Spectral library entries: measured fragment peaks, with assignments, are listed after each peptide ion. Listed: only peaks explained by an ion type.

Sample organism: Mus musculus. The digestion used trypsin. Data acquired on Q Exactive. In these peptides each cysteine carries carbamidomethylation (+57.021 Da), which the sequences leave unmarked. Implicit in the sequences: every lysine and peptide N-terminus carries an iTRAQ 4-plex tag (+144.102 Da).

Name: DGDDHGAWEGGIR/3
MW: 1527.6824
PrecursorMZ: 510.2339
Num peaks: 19
110.0710 100 immonium H
145.1090 83 cleaved tag
158.0920 13 y_1-NH3
159.0920 23 immonium W
175.1190 52 y_1
260.1350 7 b_1
333.6340 8 b_5-H2O++
342.6390 41 b_5++
371.1500 41 b_6++
385.2190 7 y_4-NH3
402.2460 51 y_4
406.6690 10 b_7++
432.1850 27 b_3
513.2770 6 y_5-H2O
531.2890 25 y_5
547.2120 82 b_4
717.3670 26 y_6
788.4050 16 y_7
845.4270 31 y_8
Certainty: confident, 99%